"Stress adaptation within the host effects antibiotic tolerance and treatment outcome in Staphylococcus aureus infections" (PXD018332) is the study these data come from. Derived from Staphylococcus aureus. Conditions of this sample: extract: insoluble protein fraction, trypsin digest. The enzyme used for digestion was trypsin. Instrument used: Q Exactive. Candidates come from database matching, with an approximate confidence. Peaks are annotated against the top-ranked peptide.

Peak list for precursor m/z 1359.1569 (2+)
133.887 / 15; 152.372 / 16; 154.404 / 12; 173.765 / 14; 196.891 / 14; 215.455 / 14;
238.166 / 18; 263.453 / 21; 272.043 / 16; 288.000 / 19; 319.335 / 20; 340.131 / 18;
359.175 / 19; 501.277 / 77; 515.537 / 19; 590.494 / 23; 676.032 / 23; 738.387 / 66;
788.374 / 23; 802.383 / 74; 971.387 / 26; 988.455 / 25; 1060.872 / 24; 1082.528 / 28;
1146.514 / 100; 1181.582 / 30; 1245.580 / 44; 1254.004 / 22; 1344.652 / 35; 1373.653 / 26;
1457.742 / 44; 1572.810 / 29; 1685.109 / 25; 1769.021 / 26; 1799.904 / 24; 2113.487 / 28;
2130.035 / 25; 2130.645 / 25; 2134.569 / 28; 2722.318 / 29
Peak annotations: 501.28 -> y4+, 802.38 -> y7+ +GPM(ox), 988.46 -> y9+ +AD, 1146.51 -> y11+ +SA, 1245.58 -> y12+ +V, 1344.65 -> y13+ +V, 1457.74 -> y14+ +L, 1799.90 -> y18+, 2130.04 -> y21+ +AQM, 359.18 -> b3+ +NMI, 1373.65 -> b14+, 738.39 -> y7-CH4SO+, 1082.53 -> y11-CH4SO+, 1181.58 -> y12-CH4SO+
Sequence: NMITGAAQMDGGILVVSAADGPM(ox)PQTR
Probability: 0.90
Lower-ranked matches: none
Modifications: oxidation on M23 | Mass error: +0.4 ppm | Matched intensity: 53% | Bonds covered: 10 of 26 | Protein's organism: Staphylococcus aureus | Precursor neutral mass: 2716.299 Da | Stretches of unproven order: N1-I3, T4-A6, A7-M9, D10-I13, S17-A18, A19-D20, G21-M23, P24-R27